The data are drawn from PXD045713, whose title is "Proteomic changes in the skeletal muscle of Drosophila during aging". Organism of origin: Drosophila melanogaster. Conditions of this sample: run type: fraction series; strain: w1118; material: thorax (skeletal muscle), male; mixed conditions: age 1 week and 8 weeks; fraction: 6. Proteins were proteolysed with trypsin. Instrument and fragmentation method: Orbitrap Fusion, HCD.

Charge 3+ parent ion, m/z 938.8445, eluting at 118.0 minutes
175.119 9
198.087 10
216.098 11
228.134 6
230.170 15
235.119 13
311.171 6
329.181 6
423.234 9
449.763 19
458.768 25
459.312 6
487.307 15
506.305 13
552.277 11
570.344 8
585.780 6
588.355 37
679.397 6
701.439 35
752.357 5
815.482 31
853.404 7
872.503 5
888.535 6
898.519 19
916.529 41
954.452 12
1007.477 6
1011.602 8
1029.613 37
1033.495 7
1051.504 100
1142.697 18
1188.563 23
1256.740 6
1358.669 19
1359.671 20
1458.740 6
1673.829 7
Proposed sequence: [+229.1629]-SGLTINTLINTVGIHPTTAEEFTR
ID confidence: 0.99
Formula: C121[13C]4H205N32[15N]O40
Error: -0.3 ppm
Bond coverage: 17 of 23
Taxon: Drosophila melanogaster
What each peak is:
y1 +R: 175.119
y3 +FT: 423.234
y4 +E: 552.277
y6 +AE: 752.357
y7 +T: 853.404
y8 +T: 954.452
y9 +P: 1051.504
y10 +H: 1188.563
y12 +GI: 1358.669
b3 +[+229.1629]-SGL: 487.307
b4 +T: 588.355
b5 +I: 701.439
b6 +N: 815.482
b7 +T: 916.529
b8 +L: 1029.613
b9 +I: 1142.697
b10 +N: 1256.740
y9-H2O: 1033.495
y10-H2O²⁺: 585.780
b4-H2O: 570.344
b7-H2O: 898.519
b8-H2O: 1011.602
a3: 459.312
a7: 888.535
NT-H2O internal: 198.087
NT internal: 216.098
IN internal: 228.134
HP internal: 235.119
TIN-H2O internal: 311.171
TIN internal: 329.181
whole tag: 230.170
y12 isotope: 1359.671